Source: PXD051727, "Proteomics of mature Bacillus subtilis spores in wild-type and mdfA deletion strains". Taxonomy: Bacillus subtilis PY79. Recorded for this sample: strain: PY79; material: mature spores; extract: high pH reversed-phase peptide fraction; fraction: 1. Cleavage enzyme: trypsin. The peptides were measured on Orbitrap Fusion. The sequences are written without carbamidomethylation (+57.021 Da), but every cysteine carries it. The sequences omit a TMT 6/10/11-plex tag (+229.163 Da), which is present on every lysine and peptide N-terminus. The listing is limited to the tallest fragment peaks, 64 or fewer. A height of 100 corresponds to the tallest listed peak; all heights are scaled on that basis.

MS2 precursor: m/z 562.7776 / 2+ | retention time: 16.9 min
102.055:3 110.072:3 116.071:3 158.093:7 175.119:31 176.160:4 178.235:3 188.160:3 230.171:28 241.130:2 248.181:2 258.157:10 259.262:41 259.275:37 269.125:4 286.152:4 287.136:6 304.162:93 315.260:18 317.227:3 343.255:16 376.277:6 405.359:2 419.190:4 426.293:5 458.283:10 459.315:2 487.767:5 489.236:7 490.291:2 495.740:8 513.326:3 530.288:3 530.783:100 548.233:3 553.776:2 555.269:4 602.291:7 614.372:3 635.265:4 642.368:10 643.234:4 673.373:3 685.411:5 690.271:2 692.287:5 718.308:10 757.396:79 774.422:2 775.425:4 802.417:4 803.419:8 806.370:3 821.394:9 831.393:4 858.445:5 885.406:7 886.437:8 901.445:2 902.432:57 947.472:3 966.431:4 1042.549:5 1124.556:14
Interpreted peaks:
m/z 175.119: y1
m/z 304.162: y2
m/z 419.190: y3
m/z 548.233: y4
m/z 635.265: y5
m/z 343.255: b1
m/z 490.291: b2
m/z 821.394: b5
m/z 158.093: y1-17
m/z 286.152: y2-18
m/z 287.136: y2-17
m/z 426.293: b2-64
m/z 513.326: b3-64
m/z 642.368: b4-64
m/z 757.396: b5-64
m/z 886.437: b6-64
m/z 315.260: a1
m/z 553.776: precursor-18^2
m/z 1124.556: precursor
m/z 102.055: immonium E
m/z 230.171: whole tag
Peptide call: LM(ox)SEDER [0.99]
Modified residues: oxidation on M2
Molecular formula: C42[13C]4H78N11[15N]O18S
Calculated mass: 1123.5382 Da
Mass error: +2.1 ppm
Explained intensity: 46%
Bonds covered: 6 of 6
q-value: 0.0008
Protein's organism: Bacillus subtilis
Precursor neutral mass: 1123.541 Da
Order not shown by the fragments: none